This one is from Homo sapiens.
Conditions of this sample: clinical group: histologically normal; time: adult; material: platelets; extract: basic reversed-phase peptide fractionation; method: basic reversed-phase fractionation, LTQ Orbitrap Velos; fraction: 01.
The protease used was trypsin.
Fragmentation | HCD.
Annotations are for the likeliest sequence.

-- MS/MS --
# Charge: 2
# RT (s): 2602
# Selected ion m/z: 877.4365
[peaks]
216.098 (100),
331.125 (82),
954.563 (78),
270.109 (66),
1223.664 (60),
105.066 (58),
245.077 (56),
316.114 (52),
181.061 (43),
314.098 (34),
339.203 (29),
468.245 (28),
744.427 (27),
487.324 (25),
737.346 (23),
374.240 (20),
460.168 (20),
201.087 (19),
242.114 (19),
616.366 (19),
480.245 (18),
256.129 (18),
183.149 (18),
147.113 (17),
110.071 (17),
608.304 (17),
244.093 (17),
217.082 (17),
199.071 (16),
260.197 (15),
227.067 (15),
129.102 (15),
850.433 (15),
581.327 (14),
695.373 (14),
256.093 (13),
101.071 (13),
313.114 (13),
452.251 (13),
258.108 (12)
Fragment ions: Q immonium 101.071 | y1-H2O 129.102 | y1 147.113 | b2-NH3 199.071 | internal EA 201.087 | b2 216.098 | internal DE-CO 217.082 | internal DE-H2O 227.067 | internal QD 244.093 | internal DE 245.077 | internal QQ[+0.9840] 258.108 | y2 260.197 | internal PGD 270.109 | b3-H2O 313.114 | b3-NH3 314.098 | internal DEA 316.114 | b3 331.125 | internal PIQ 339.203 | y3 374.240 | b4 460.168 | internal PIQQ[+0.9840] 468.245 | internal PGDPI 480.245 | y4 487.324 | internal PIQQ[+0.9840]L 581.327 | internal PGDPIQ 608.304 | y5 616.366 | internal PIQQ[+0.9840]LN 695.373 | y6 744.427 | y8 954.563 | y11 1223.664
Sequence: SQDEAPGDPIQQ[+0.9840]LNLK
Confidence: fairly high, 95%
Error: +3.1 ppm | Protein's organism: Homo sapiens